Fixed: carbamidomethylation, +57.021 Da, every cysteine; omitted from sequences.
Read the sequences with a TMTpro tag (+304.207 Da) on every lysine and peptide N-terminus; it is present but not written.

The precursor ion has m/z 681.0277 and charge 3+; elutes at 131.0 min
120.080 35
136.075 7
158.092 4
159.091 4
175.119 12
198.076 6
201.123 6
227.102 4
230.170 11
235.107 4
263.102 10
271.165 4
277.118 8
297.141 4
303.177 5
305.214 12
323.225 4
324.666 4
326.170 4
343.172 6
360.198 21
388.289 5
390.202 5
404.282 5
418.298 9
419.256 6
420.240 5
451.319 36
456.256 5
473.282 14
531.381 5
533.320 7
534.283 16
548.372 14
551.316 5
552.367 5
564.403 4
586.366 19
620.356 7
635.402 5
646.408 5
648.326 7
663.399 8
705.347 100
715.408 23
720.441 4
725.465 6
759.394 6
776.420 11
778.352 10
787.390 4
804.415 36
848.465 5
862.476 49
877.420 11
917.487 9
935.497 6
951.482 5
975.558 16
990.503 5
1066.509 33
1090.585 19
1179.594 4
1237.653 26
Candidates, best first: {"GGDNGVFDIFELIGGAR": 0.99}
Formula: C85[13C]7H142N22[15N]2O28
Calculated mass: 2040.0601 Da
Precursor mass error: +0.6 ppm
Intensity explained: 68%
Bond coverage: 14 of 16
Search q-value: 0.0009
From protein: Thrombospondin-1 (Thbs1, P35441)
Protein positions: 25-41
Organism: Mus musculus
Measured neutral mass: 2040.061 Da
Identified fragments:
120.080 35 F immonium
136.075 7 unknown
158.092 4 y1-NH3+
159.091 4 unknown
175.119 12 y1+
198.076 6 unknown
201.123 6 unknown
227.102 4 unknown
230.170 11 unknown
235.107 4 int. FD-CO
263.102 10 int. FD
271.165 4 unknown
277.118 8 int. FE
297.141 4 unknown
303.177 5 y3+
305.214 12 tag ion
323.225 4 unknown
324.666 4 unknown
326.170 4 unknown
343.172 6 y4-NH3+
360.198 21 y4+
388.289 5 unknown
390.202 5 int. IFE
404.282 5 unknown
418.298 9 unknown
419.256 6 b2+
420.240 5 unknown
451.319 36 unknown
456.256 5 y5-NH3+
473.282 14 y5+
531.381 5 unknown
533.320 7 unknown
534.283 16 b3+
548.372 14 unknown
551.316 5 unknown
552.367 5 unknown
564.403 4 unknown
586.366 19 y6+
620.356 7 unknown
635.402 5 unknown
646.408 5 unknown
648.326 7 b4+
663.399 8 unknown
705.347 100 b5+
715.408 23 y7+
720.441 4 unknown
725.465 6 unknown
759.394 6 unknown
776.420 11 a6+
778.352 10 unknown
787.390 4 b6-NH3+
804.415 36 b6+
848.465 5 unknown
862.476 49 y8+
877.420 11 unknown
917.487 9 unknown
935.497 6 unknown
951.482 5 b7+
975.558 16 y9+
990.503 5 unknown
1066.509 33 b8+
1090.585 19 y10+
1179.594 4 b9+
1237.653 26 y11+

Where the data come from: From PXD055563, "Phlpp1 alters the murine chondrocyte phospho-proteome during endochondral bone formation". Sample species: Mus musculus. Sample conditions: material: chondrocytes; extract: total protein (unenriched); fraction: 01. The protein sample was treated with trypsin for digestion. MS instrument: Orbitrap Fusion Lumos.